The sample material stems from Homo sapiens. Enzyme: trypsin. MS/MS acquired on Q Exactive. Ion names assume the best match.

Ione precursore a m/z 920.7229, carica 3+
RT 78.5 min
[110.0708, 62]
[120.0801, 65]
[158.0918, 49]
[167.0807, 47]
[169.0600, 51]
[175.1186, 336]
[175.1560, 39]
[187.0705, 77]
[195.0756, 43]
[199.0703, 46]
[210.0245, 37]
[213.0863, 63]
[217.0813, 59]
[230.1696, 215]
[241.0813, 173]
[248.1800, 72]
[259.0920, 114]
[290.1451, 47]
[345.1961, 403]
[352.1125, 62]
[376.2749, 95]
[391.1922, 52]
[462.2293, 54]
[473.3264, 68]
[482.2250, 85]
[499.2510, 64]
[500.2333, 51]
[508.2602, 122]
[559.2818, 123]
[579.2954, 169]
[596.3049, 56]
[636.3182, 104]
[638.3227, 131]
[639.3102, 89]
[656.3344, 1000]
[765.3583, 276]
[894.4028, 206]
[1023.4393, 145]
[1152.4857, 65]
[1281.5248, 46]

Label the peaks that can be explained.
120.08 F immonium, 158.09 y1-NH3+, 169.06 int. GE-H2O, 175.12 y1+, 187.07 int. GE, 199.07 int. SE-H2O, 213.09 int. DP, 217.08 int. SE, 230.17 tag ion, 241.08 int. EE-H2O, 259.09 int. EE, 290.15 y2+, 345.20 b1+, 391.19 y3+, 462.23 y4+, 482.23 int. PPATD, 508.26 b2+, 559.28 y5+, 579.30 b3+, 636.32 b4+, 638.32 y6-H2O+, 639.31 y6-NH3+, 656.33 y6+, 765.36 b5+, 894.40 b6+, 1023.44 b7+, 1152.49 b8+, 1281.52 b9+

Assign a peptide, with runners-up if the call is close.
1. (tmt)-N(deam)YAGEEEEEGSGSSEGFDPPATDR, 99%